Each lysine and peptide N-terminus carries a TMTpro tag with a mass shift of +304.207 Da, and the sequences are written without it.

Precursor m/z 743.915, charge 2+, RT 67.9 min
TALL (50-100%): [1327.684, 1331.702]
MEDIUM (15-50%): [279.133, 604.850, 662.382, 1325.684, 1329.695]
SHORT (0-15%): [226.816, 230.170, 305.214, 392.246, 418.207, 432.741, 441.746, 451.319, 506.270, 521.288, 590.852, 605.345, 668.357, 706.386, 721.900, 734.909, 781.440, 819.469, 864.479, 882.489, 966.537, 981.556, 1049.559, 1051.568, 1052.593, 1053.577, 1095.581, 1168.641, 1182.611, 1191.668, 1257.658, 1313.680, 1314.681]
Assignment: SEFITVARPY (prob. 99%)
Modifications: only the fixed ones
Backbone bonds with an ion: 8 of 9
Neutral mass: 1485.815 Da
Termini: one end was not made by the enzyme
Residues whose order the peaks leave open: P9-Y10
Identified fragments: y(2)+ (279.13) | y(4)+ (506.27) | y(5)+ (605.35) | y(6)+ (706.39) | y(7)+ (819.47) | y(8)+ (966.54) | y(9)+ (1095.58) | b(1)+ (392.25) | b(2)+ (521.29) | b(3)+ (668.36) | b(4)+ (781.44) | b(5)+ (882.49) | b(6)+ (981.56) | b(7)+ (1052.59) | b(8)++ (604.85) | y(3)-NH3+ (418.21) | b(5)-H2O+ (864.48) | b(8)-NH3+ (1191.67) | precursor-H2O++ (734.91) | whole tag (305.21)

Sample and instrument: Digest: trypsin. Mass spectrometer: Orbitrap Fusion Lumos.